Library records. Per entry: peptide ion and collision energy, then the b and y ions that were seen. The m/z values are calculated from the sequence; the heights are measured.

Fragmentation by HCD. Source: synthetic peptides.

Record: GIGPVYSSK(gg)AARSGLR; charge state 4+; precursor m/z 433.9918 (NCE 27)
(171.113,90) (b2)
(175.119,20) (y1)
(228.134,20) (b3)
(330.201,10) (y6 2+)
(365.720,40) (y7 2+)
(382.883,10) (y10 3+)
(424.255,10) (b5)
(437.237,20) (y11 3+)
(486.789,30) (y8 2+)
(502.611,120) (y13 3+)
(521.618,120) (y14 3+)
(530.305,120) (y9 2+)
(573.821,490) (y10 2+)
(655.352,999) (y11 2+)
(704.886,380) (y12 2+)

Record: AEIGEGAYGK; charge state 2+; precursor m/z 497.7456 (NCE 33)
(147.113,40) (y1)
(201.087,649) (b2)
(204.134,180) (y2)
(314.171,10) (b3)
(367.198,310) (y3)
(397.706,30) (y8 2+)
(438.235,60) (y4)
(495.256,280) (y5)
(624.299,140) (y6)
(681.320,999) (y7)
(794.404,549) (y8)
(923.447,20) (y9)

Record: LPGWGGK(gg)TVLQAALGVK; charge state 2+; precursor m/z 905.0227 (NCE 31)
(147.113,110) (y1)
(211.144,70) (b2)
(246.181,50) (y2)
(268.166,70) (b3)
(303.203,260) (y3)
(416.287,160) (y4)
(454.245,110) (b4)
(487.324,110) (y5)
(511.266,40) (b5)
(558.361,120) (y6)
(568.288,20) (b6)
(649.893,30) (y12 2+)
(661.864,40) (b12 2+)
(678.404,60) (y13 2+)
(686.420,110) (y7)
(753.925,30) (b14 2+)
(771.444,90) (y14 2+)
(782.436,60) (b15 2+)
(799.504,180) (y8)
(799.954,170) (y15 2+)
(810.426,90) (b7)
(831.970,20) (b16 2+)
(848.481,999) (y16 2+)
(898.572,100) (y9)
(911.473,60) (b8)
(999.620,200) (y10)
(1010.542,80) (b9)
(1123.626,50) (b10)
(1241.758,40) (y11)
(1298.779,80) (y12)
(1322.722,30) (b12)
(1355.801,220) (y13)
(1393.759,40) (b13)
(1541.880,20) (y14)
(1598.901,80) (y15)

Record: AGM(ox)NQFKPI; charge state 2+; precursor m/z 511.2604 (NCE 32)
(129.066,30) (b2)
(132.102,40) (y1)
(229.155,999) (y2)
(276.101,70) (b3)
(357.250,140) (y3)
(390.144,70) (b4)
(447.231,20) (y7 2+)
(504.318,60) (y4)
(518.203,60) (b5)
(632.377,20) (y5)
(665.271,60) (b6)
(746.420,60) (y6)
(793.366,20) (b7)
(950.476,20) (y8)

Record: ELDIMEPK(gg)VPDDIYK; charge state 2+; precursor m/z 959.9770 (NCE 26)
(147.113,30) (y1)
(310.176,60) (y2)
(358.161,230) (b3)
(423.260,30) (y3)
(471.245,150) (b4)
(538.287,40) (y4)
(594.817,310) (y9 2+)
(602.285,130) (b5)
(659.338,30) (y10 2+)
(724.858,50) (y11 2+)
(731.328,190) (b6)
(750.367,500) (y6)
(781.400,70) (y12 2+)
(838.914,40) (y13 2+)
(849.435,70) (y7)
(1070.519,30) (b8)
(1091.573,40) (y8)
(1169.587,120) (b9)
(1188.626,999) (y9)
(1317.668,320) (y10)
(1448.709,220) (y11)
(1609.778,20) (b13)

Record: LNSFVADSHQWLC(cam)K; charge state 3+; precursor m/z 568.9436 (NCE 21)
(147.113,20) (y1)
(228.134,260) (b2)
(307.143,20) (y2)
(315.166,50) (b3)
(479.732,80) (y7 2+)
(537.245,40) (y8 2+)
(572.764,260) (y9 2+)
(606.307,20) (y4)
(622.298,410) (y10 2+)
(695.832,220) (y11 2+)
(734.365,20) (y5)
(739.348,999) (y12 2+)
(796.370,400) (y13 2+)
(958.456,20) (y7)
(1144.520,20) (y9)

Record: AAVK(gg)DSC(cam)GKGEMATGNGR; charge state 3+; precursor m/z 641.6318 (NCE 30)
(143.081,220) (b2)
(403.205,200) (y4)
(484.288,140) (b4)
(504.252,280) (y5)
(510.748,80) (y10 2+)
(539.259,200) (y11 2+)
(575.290,410) (y6)
(609.283,90) (b11 2+)
(619.274,80) (y12 2+)
(662.790,360) (y13 2+)
(674.803,110) (b12 2+)
(706.330,240) (y7)
(720.304,909) (y14 2+)
(835.373,110) (y8)
(841.373,999) (y15 2+)
(890.907,549) (y16 2+)
(892.394,360) (y9)
(926.425,120) (y17 2+)

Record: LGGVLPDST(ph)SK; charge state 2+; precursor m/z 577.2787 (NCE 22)
(147.113,20) (y1)
(171.113,90) (b2)
(228.134,90) (b3)
(234.145,20) (y2)
(327.203,470) (b4)
(357.639,10) (y6 2+)
(414.181,40) (y7 2+)
(440.287,340) (b5)
(492.226,40) (y9 2+)
(502.191,20) (y4)
(520.737,30) (y10 2+)
(617.218,20) (y5)
(652.366,10) (b7)
(714.271,999) (y6)
(827.355,549) (y7)
(926.423,30) (y8)
(983.445,130) (y9)
(1040.466,160) (y10)

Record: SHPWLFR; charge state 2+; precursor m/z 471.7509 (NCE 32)
(175.119,60) (y1)
(225.098,669) (b2)
(322.187,20) (y2)
(359.705,70) (y5 2+)
(428.235,10) (y6 2+)
(435.271,50) (y3)
(621.351,80) (y4)
(718.404,999) (y5)

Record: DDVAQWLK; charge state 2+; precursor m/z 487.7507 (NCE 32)
(147.113,220) (y1)
(231.061,589) (b2)
(260.197,160) (y2)
(330.130,170) (b3)
(372.724,20) (y6 2+)
(401.167,30) (b4)
(446.276,300) (y3)
(529.225,10) (b5)
(574.335,210) (y4)
(645.372,999) (y5)
(715.305,10) (b6)
(744.440,340) (y6)
(859.467,20) (y7)

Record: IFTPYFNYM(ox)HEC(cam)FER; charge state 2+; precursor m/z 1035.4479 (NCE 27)
(175.119,50) (y1)
(261.160,140) (b2)
(362.207,50) (b3)
(451.230,10) (y3)
(611.261,30) (y4)
(724.790,50) (y10 2+)
(740.303,20) (y5)
(806.321,30) (y11 2+)
(854.848,999) (y12 2+)
(877.362,60) (y6)
(905.372,460) (y13 2+)
(978.906,70) (y14 2+)
(1024.397,60) (y7)
(1187.461,50) (y8)
(1301.504,70) (y9)
(1448.572,70) (y10)
(1708.688,70) (y12)

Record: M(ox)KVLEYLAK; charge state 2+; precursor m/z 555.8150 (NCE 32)
(147.113,420) (y1)
(218.150,509) (y2)
(276.138,460) (b2)
(331.234,160) (y3)
(375.206,450) (b3)
(390.702,30) (b6 2+)
(447.244,30) (b7 2+)
(482.297,100) (y8 2+)
(488.290,80) (b4)
(494.297,300) (y4)
(617.333,100) (b5)
(623.340,240) (y5)
(736.424,929) (y6)
(780.396,220) (b6)
(835.492,999) (y7)
(893.480,110) (b7)
(963.587,120) (y8)
(964.517,90) (b8)

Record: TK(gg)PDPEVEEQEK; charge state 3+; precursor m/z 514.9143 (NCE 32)
(147.113,90) (y1)
(276.155,100) (y2)
(278.640,30) (b4 2+)
(327.166,70) (b5 2+)
(344.193,639) (b2)
(381.187,40) (y6 2+)
(391.688,20) (b6 2+)
(404.214,120) (y3)
(441.246,20) (b3)
(494.235,230) (y8 2+)
(533.257,350) (y4)
(551.749,20) (y9 2+)
(556.273,440) (b4)
(600.275,30) (y10 2+)
(653.325,170) (b5)
(662.299,999) (y5)
(761.368,829) (y6)
(782.368,480) (b6)
(881.436,50) (b7)
(890.410,100) (y7)
(987.463,120) (y8)
(1102.490,20) (y9)